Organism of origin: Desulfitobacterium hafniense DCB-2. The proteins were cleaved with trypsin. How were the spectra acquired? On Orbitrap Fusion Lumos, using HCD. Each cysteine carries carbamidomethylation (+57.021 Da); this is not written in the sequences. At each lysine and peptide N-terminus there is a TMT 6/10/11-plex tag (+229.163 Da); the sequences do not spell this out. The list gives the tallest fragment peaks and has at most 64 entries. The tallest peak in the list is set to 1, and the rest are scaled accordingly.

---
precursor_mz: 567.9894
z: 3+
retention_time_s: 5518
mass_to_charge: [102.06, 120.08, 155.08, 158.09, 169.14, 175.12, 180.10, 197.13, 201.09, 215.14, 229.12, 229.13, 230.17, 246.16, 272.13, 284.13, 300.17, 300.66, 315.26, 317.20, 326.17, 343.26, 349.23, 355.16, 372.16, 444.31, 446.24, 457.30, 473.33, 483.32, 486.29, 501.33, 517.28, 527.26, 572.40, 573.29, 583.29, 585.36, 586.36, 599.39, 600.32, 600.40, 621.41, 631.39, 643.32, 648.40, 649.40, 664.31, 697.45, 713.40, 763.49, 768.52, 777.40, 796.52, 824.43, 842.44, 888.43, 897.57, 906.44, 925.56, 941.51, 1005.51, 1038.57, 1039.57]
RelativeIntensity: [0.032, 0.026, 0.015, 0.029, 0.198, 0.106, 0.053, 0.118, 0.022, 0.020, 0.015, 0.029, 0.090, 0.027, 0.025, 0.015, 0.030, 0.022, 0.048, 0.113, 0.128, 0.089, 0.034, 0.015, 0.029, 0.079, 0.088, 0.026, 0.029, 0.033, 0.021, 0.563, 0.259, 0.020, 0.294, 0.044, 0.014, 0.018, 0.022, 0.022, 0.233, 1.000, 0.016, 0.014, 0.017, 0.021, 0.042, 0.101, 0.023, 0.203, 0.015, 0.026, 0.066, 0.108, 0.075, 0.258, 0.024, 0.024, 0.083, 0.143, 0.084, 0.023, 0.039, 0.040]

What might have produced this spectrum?
ITGVPVELM[Oxidation]AEAAR
Certainty: confident, 99%

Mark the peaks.
175.12,y1
246.16,y2
317.20,y3
446.24,y4
517.28,y5
664.31,y6
777.40,y7
906.44,y8
1005.51,y9
343.26,b1
444.31,b2
501.33,b3
600.40,b4
697.45,b5
796.52,b6
925.56,b7
158.09,y1-NH3
229.13,y2-NH3
300.17,y3-NH3
600.32,y6-CH4SO
713.40,y7-CH4SO
842.44,y8-CH4SO
888.43,y8-H2O
941.51,y9-CH4SO
1038.57,y10-CH4SO
483.32,b3-H2O
315.26,a1
473.33,a3
572.40,a4
768.52,a6
897.57,a7
169.14,VP-CO internal
197.13,VP internal
201.09,AE internal
229.12,VE internal
272.13,AEA internal
326.17,PVE internal
102.06,immonium E
230.17,cleaved tag
1039.57,y10-CH4SO M+1